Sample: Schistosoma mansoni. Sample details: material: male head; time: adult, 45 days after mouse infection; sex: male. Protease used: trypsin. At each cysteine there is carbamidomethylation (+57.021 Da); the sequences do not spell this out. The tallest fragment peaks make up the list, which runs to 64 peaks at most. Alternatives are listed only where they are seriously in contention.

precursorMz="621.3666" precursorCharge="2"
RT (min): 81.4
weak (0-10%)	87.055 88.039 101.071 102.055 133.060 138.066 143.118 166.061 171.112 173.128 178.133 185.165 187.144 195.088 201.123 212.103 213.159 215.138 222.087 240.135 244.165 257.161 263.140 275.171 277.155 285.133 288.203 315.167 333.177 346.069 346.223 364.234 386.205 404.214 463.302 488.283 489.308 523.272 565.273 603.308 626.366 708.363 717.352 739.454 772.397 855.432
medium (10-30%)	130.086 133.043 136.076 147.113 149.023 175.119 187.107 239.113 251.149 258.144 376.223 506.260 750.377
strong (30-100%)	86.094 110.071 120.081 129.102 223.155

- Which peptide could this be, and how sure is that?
  HIIVYLVEQK
Chance of being right: 99%

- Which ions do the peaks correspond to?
  101.071 [immonium Q]; 102.055 [immonium E]; 110.071 [immonium H]; 129.102 [y1-H2O]; 130.086 [y1-NH3]; 136.076 [immonium Y]; 147.113 [y1]; 185.165 [internal IV-CO]; 213.159 [internal IV]; 223.155 [a2]; 251.149 [b2]; 257.161 [y2-H2O]; 258.144 [y2-NH3]; 263.140 [internal VY]; 275.171 [y2]; 277.155 [internal YL]; 346.223 [b3-H2O]; 364.234 [b3]; 376.223 [internal IVY]; 386.205 [y3-H2O]; 404.214 [y3]; 463.302 [b4]; 489.308 [internal IIVY]; 626.366 [b5]; 739.454 [b6]